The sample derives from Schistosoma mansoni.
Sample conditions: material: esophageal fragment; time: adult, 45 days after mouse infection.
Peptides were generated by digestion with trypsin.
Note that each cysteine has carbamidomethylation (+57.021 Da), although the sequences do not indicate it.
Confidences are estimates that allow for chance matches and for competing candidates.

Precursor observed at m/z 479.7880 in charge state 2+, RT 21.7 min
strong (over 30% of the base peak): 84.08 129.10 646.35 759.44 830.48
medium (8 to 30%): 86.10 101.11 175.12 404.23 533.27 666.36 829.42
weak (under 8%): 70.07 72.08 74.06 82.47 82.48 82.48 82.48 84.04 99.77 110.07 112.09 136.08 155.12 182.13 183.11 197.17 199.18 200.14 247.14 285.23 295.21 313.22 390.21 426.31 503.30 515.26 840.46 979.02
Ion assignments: K-NH3 immonium 84.08 | y6 646.35 | y7 759.44 | y8 830.48 | y5 533.27 | L/I immonium 86.10 | y4 404.23 | y1 175.12 | a1 101.11 | b2-NH3 183.11 | b2 200.14 | b3 313.22 | E-H2O immonium 84.04 | b3-H2O 295.21 | R-NH3 immonium 112.09 | a3 285.23 | b4 426.31 | y5-H2O 515.26 | b2-H2O 182.13
Proposed peptides: {"KAIIEAASR": "very high"}
Calculated monoisotopic mass: 957.5607 Da
Share of listed intensity explained: 66%
Bonds covered: 6 of 8
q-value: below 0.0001
Neutral mass: 957.561 Da
Residues whose order the peaks leave open: A6-S8